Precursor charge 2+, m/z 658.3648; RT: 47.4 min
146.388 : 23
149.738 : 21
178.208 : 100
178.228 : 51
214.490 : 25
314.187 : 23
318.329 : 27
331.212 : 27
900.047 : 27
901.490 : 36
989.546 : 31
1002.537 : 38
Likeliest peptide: K(+114.04)ATVNLLGEEK
ID confidence: 60%
Not ruled out: anything else (40%)
Observed mass: 1314.715 Da
Peak identities: {"314.187": "b2", "901.490": "y8", "1002.537": "y9"}

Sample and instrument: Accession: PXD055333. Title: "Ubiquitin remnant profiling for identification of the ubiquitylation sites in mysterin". Sample from Homo sapiens. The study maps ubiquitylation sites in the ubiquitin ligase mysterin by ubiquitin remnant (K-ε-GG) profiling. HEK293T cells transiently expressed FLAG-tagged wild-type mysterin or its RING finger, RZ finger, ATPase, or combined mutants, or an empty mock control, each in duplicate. Sample details: strain: HEK293T; material: cells; genotype: mysterin wild type overexpression; extract: K-ε-GG ubiquitin remnant peptide enrichment. Proteolytic enzyme: trypsin. Fragmentation by HCD; spectra measured on Orbitrap Fusion Lumos.